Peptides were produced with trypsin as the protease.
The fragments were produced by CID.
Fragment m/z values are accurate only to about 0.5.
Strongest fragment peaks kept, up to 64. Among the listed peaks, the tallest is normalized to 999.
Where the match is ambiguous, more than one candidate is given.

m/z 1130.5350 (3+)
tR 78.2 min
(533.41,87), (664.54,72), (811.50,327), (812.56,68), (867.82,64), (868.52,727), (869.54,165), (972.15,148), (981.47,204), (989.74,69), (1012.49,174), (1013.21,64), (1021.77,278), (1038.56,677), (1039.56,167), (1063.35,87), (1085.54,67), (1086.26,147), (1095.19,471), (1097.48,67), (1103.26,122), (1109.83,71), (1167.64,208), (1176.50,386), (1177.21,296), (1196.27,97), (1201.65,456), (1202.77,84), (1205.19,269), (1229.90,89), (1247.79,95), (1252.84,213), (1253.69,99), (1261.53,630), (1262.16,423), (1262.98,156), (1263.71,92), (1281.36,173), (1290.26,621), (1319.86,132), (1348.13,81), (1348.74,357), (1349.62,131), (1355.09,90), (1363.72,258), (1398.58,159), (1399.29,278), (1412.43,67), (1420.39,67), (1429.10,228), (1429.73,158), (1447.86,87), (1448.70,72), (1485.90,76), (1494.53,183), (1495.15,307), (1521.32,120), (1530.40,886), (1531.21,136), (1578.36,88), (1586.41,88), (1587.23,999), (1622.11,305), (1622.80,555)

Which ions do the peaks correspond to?
y5 at 533.41; y6 at 664.54; y7 at 811.50; y8 at 868.52; y9 at 981.47; y10 at 1038.56; y11 at 1201.65; y12 at 1348.74; y13 at 1447.86; y18²⁺ at 989.74; y24²⁺ at 1319.86; y26²⁺ at 1398.58; b9 at 1012.49; b18²⁺ at 972.15; b19²⁺ at 1021.77; b20²⁺ at 1095.19; b21²⁺ at 1176.50; b22²⁺ at 1205.19; b23²⁺ at 1261.53; b24²⁺ at 1290.26; b25²⁺ at 1363.72; b26²⁺ at 1429.10; b27²⁺ at 1495.15; b28²⁺ at 1530.40; b20-H2O²⁺ at 1086.26; b21-H2O²⁺ at 1167.64; b22-H2O²⁺ at 1196.27; b23-H2O²⁺ at 1252.84; b24-H2O²⁺ at 1281.36; b26-H2O²⁺ at 1420.39; b27-H2O²⁺ at 1485.90; b28-H2O²⁺ at 1521.32; y30²⁺ or b30²⁺ at 1622.11; y7 iso1 at 812.56; y8 iso1 at 869.54; y10 iso1 at 1039.56; y11 iso1 at 1202.77; y12 iso1 at 1349.62; y13 iso1 at 1448.70

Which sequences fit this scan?
* M(ox)DM(ox)AISALFDGDLSKAEDVFYGLGFMMALAK (0.99)

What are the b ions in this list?
b9, b18, b19, b20, b21, b22, b23, b24, b25, b26, b27 and b28.